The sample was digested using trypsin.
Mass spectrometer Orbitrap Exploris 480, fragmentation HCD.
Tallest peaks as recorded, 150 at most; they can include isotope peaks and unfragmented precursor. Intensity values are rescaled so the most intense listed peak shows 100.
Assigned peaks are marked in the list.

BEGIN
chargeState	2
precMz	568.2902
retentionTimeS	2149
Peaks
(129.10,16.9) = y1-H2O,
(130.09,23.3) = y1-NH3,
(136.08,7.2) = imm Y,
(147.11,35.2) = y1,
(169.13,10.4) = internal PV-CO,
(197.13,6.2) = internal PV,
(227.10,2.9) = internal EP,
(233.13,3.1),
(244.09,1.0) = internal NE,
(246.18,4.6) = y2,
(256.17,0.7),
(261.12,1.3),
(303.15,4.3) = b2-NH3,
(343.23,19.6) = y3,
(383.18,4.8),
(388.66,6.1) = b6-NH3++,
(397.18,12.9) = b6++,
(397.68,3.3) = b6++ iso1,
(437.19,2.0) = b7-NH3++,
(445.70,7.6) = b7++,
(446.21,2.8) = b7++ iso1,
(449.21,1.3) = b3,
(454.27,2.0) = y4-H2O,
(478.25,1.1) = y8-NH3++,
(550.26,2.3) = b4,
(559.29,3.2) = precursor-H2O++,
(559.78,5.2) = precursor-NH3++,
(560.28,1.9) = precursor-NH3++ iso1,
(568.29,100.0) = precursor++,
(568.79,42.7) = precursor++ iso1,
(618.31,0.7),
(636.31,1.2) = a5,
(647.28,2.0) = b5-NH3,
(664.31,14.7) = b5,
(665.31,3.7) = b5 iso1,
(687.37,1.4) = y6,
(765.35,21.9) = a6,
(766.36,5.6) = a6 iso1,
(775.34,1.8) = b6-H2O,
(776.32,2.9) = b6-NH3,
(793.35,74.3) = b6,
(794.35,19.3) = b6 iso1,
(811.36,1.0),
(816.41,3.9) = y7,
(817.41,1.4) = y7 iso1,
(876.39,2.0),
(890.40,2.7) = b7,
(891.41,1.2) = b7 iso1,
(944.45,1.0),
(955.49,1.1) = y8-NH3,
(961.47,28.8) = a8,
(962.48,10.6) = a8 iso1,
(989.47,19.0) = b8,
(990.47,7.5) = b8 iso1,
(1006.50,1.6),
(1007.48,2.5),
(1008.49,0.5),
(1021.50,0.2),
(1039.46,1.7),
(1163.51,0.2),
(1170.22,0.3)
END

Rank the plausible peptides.
YRETNEPVK (confidence 0.99)

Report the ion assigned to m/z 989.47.
That peak, m/z 989.47, is b8: the first 8 residues (YRETNEPV), charge 1+.